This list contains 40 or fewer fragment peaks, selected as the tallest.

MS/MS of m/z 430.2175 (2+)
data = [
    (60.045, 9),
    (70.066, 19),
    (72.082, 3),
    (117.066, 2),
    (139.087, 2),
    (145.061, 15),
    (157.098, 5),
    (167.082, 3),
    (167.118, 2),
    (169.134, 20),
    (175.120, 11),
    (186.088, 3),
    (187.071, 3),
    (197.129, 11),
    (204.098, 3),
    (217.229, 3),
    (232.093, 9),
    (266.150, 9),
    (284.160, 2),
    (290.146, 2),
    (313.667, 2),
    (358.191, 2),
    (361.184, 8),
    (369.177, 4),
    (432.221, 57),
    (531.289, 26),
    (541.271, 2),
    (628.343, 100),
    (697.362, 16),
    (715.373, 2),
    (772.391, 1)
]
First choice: SGSPVAADR
Assignment confidence: secure
Modifications: none
Share of listed intensity explained: 93%
Backbone bonds with an ion: 8 of 8
Source protein: Folliculin (FLCN, Q8NFG4)
Species: Homo sapiens
Observed mass: 858.420 Da
Peak labels: y1 +R = 175.120; y2 +D = 290.146; y3 +A = 361.184; y4 +A = 432.221; y5 +V = 531.289; y5(2+) = 266.150; y6 +P = 628.343; y7 +S = 715.373; y7(2+) = 358.191; y8 +G = 772.391; b2 +SG = 145.061; b3 +S = 232.093; y7-18 = 697.362; a1 = 60.045; a2 = 117.066; a3 = 204.098; int. PV-28 = 169.134; int. AD = 187.071; int. PV = 197.129; int. SPV = 284.160; P immonium = 70.066; V immonium = 72.082

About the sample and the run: The analysed material came from Homo sapiens. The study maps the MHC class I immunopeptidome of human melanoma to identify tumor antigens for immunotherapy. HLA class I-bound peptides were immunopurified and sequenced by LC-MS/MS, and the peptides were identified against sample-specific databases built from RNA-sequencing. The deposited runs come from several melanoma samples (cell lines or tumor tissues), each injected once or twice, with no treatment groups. A protease was not used on the sample before the peptides were measured. Run on orbitrap.